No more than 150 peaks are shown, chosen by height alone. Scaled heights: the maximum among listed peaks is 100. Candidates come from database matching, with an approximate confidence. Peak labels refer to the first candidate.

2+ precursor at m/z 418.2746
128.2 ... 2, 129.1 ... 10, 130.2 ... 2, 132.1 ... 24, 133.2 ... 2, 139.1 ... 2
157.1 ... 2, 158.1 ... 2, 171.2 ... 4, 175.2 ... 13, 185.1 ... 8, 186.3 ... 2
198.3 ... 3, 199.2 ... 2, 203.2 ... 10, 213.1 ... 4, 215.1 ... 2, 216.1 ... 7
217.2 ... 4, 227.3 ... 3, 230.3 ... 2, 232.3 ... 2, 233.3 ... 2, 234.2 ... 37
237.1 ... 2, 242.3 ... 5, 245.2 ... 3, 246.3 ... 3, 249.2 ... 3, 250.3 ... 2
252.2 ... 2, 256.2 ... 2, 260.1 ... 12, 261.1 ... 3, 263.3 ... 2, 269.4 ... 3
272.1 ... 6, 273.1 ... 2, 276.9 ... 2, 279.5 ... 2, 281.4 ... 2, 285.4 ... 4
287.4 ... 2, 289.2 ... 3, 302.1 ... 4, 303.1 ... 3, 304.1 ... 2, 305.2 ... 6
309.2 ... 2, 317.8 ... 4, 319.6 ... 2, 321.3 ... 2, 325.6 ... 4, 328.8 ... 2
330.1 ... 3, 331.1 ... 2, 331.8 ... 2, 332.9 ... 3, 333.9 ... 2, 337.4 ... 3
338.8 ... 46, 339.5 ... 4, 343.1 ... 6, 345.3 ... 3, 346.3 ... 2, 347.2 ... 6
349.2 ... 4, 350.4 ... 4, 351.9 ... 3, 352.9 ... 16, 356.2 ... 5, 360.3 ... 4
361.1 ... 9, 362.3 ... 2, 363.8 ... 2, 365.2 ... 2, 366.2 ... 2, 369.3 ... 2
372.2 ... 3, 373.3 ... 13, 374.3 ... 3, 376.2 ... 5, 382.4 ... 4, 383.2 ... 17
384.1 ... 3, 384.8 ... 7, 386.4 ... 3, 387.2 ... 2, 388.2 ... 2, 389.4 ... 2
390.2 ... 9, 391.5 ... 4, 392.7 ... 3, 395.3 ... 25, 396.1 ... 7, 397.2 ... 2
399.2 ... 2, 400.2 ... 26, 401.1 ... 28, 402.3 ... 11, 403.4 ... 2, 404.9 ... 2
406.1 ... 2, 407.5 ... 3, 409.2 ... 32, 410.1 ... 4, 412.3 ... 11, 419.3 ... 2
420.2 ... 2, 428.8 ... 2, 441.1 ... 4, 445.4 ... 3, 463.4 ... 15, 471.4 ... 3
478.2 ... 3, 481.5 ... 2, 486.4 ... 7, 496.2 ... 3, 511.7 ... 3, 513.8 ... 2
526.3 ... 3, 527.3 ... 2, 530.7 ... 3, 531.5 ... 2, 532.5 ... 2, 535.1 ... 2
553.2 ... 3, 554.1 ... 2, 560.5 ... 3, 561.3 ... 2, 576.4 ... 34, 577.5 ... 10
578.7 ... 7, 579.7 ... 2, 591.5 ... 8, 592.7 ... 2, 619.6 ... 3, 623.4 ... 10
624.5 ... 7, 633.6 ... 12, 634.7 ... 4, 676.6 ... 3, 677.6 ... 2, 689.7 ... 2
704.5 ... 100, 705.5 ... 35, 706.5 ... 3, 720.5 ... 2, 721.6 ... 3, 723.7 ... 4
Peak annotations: 132.1: y1; 185.1: y2-H2O or a2; 203.2: y2; 260.1: y3; 373.3: y4; 374.3: y4 M+1; 409.2: precursor-H2O²⁺; 463.4: b4; 486.4: y5; 576.4: b5; 577.5: b5 M+1; 623.4: y6; 633.6: b6; 634.7: b6 M+1; 704.5: b7; 705.5: b7 M+1
ID: LVHIIGAL
P(correct): 99%
Molecular formula: C40H70N10O9
Precursor error: +2.3 ppm
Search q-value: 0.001
Protein match: Transmembrane protein 43 (TMEM43, Q9BTV4)
Protein positions: 88-95
Species: Homo sapiens
Measured neutral mass: 834.535 Da
Residues whose order the peaks leave open: L1-V2

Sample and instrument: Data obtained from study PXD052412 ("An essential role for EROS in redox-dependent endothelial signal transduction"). Material from Homo sapiens was analysed. Cleaved with trypsin. Tandem mass spectra were obtained on LTQ Orbitrap Elite by means of CID fragmentation. Fragment m/z values are accurate only to about 0.5.